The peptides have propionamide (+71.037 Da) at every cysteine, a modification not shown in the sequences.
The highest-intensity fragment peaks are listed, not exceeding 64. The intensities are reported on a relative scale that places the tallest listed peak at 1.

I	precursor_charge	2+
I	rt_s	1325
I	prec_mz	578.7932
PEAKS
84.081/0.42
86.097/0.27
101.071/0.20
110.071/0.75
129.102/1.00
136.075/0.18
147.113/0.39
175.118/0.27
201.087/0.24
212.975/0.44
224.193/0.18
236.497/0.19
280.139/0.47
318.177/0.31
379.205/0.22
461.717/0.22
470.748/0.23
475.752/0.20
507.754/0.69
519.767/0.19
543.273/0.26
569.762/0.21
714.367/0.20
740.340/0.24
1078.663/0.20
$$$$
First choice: AAHVM(ox)DVVGNK
Certainty: 0.99
Explained intensity: 61%
Observed mass: 1155.572 Da
Stretches of unproven order: M5-V7, G9-N10
Fragment ions: 84.081: imm K-NH3, 110.071: imm H, 129.102: y1-H2O, 147.113: y1, 280.139: b3, 318.177: y3, 379.205: b4, 475.752: y9-CH4SO^2, 507.754: y9^2, 543.273: y10^2, 740.340: b7

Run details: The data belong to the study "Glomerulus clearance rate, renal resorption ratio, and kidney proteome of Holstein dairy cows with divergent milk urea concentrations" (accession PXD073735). Taxon: Bos taurus. The sample was digested using trypsin. The data come from Q Exactive HF.